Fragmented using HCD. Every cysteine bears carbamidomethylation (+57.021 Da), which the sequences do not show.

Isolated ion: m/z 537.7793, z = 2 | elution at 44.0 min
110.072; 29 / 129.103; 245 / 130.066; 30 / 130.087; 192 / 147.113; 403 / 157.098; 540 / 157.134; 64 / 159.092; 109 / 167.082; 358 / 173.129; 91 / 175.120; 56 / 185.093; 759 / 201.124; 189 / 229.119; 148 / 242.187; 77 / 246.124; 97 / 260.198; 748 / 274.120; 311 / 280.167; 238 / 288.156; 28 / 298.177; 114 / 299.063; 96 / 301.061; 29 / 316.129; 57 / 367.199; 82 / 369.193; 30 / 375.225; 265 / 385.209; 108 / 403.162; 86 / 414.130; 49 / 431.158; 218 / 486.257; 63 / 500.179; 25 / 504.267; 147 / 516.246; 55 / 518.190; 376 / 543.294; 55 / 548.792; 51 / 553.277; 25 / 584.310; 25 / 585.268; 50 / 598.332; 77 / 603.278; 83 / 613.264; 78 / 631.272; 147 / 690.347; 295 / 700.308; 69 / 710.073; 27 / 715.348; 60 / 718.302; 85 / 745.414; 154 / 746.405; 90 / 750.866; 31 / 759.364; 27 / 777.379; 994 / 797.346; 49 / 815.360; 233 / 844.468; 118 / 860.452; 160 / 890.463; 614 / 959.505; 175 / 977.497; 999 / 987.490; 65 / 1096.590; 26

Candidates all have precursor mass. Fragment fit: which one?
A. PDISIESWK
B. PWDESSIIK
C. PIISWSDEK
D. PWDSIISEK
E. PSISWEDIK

Choice E (PSISWEDIK).

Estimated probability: 0.99
Annotated peaks: 977.497 (y8) | 777.379 (y6) | 185.093 (b2) | 260.198 (y2) | 890.463 (y7) | 157.098 (a2) | 147.113 (y1) | 518.190 (internal SWED) | 167.082 (b2-H2O) | 274.120 (internal SW) | 690.347 (y5) | 375.225 (y3) | 129.103 (y1-H2O) | 280.167 (b3-H2O) | 815.360 (b7) | 431.158 (internal WED) | 130.087 (y1-NH3) | 201.124 (internal SI) | 229.119 (internal DI) | 504.267 (y4) | 298.177 (b3) | 159.092 (imm W) | 385.209 (b4) | 246.124 (internal SW-CO) | 173.129 (internal SI-CO) | 403.162 (internal SWE) | 367.199 (b4-H2O) | 242.187 (y2-H2O) | 486.257 (y4-H2O) | 316.129 (internal WE) | 516.246 (internal ISWE) | 797.346 (b7-H2O) | 288.156 (internal SIS) | 759.364 (y6-H2O) | 553.277 (b5-H2O)